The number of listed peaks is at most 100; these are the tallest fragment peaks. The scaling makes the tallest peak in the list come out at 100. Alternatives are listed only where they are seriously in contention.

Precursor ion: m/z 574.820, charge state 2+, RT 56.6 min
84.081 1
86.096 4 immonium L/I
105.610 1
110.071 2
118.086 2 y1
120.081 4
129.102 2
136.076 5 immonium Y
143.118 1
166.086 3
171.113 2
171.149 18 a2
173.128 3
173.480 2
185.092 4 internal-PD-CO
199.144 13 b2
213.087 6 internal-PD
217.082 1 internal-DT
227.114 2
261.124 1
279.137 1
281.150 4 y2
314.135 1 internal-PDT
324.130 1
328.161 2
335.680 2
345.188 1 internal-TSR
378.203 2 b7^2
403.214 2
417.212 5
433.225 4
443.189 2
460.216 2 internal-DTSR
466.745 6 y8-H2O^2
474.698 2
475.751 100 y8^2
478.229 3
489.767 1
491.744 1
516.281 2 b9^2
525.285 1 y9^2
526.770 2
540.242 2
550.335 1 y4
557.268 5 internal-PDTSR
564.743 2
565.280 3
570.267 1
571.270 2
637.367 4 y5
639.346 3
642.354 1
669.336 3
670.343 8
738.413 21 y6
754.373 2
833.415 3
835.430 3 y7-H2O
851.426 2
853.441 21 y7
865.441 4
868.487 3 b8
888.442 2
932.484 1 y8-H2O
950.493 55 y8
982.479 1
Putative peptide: VVPDTSRIYV [0.99]
Modified residues: none
Cleavages seen: 9 of 9
From protein: Protein UXT (UXT, Q9UBK9)
Protein positions: 82-91
Precursor neutral mass: 1147.625 Da

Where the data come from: This one is from Homo sapiens. No protease digestion was performed before the peptides were measured. Instrument = Orbitrap Fusion; fragmentation = HCD.